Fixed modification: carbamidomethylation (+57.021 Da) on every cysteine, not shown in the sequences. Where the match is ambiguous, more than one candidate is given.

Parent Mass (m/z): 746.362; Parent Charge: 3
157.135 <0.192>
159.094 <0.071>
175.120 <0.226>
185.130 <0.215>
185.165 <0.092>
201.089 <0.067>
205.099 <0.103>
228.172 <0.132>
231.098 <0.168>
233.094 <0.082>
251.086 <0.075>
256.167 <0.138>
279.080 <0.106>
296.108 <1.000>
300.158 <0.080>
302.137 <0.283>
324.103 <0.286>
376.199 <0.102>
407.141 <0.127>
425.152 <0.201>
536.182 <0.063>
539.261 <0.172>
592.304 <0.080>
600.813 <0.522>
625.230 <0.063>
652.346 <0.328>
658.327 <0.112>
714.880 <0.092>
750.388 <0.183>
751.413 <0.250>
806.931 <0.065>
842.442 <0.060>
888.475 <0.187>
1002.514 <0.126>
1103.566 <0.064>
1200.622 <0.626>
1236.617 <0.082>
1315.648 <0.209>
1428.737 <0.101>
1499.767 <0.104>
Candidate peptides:
* CYTEAIALDPTNHVLYSNR: very strong, 99%
PTMs: only the fixed ones; Monoisotopic mass: 2236.0583 Da; Matched intensity: 88%; Bond coverage: 16 of 18
Ions assigned:
  296.108 a2+
  1200.622 y10+
  600.813 y10++
  652.346 y5+
  324.103 b2+
  302.137 internal-TEA
  751.413 y6+
  175.120 y1+
  185.130 internal-AI
  1315.648 y11+
  425.152 b3+
  157.135 internal-AI-CO
  888.475 y7+
  750.388 y13++
  539.261 y4+
  231.098 internal-TE
  256.167 internal-AIA
  407.141 b3-H2O+
  1002.514 y8+
  658.327 y11++
  1499.767 y13+
  376.199 y3+
  1428.737 y12+
  592.304 y10-NH3++
  300.158 internal-ALD
  201.089 internal-EA
  806.931 y14++
  1103.566 y9+
  536.182 b4-H2O+
  625.230 b5+
  842.442 y15++

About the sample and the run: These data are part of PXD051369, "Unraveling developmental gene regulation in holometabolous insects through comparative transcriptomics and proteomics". The sample originates from Bombyx mori. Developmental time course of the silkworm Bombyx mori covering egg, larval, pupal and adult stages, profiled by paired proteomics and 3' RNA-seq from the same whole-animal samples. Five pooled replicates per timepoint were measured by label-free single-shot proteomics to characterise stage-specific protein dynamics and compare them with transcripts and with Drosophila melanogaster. Recorded for this sample: material: whole animal; time: egg, freshly laid (white); stage: egg. The peptides come from proteins digested with trypsin. The instrument was Orbitrap Exploris 480, and the fragmentation method was HCD.